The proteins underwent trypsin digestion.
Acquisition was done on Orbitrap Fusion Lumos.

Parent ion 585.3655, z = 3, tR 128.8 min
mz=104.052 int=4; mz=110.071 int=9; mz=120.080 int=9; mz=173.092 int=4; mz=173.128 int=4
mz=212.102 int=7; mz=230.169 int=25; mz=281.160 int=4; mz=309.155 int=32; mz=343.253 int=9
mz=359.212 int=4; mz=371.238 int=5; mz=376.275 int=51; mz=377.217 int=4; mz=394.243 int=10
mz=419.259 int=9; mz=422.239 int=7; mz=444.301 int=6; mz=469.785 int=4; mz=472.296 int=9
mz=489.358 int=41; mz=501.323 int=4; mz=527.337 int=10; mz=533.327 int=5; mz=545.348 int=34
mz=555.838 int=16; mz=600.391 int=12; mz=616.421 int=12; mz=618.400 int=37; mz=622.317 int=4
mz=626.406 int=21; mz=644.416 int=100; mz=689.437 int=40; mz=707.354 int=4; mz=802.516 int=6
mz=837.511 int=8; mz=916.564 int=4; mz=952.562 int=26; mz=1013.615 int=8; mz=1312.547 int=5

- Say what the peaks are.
  212.10 int PN
230.17 tag ion
309.16 int PPN
343.25 b1
376.28 y1
422.24 int PPNI
444.30 b2
489.36 y2
527.34 b3-H2O
545.35 b3
555.84 y8++
600.39 y3-H2O
616.42 a4
618.40 y3
622.32 int PPNIAE
626.41 b4-H2O
644.42 b4
689.44 y4
802.52 y5
916.56 y6
952.56 b7
1013.62 y7

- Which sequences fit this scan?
  [+229.1629]-LTTVPPNIAELK[+229.1629]
Confidence in the match: firm
Close rivals: none

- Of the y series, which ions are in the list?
  y1, y2, y3, y4, y5, y6, y7 and y8.

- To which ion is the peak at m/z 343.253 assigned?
  The ion b1 accounts for m/z 343.253: the first residue (L), charge 1+.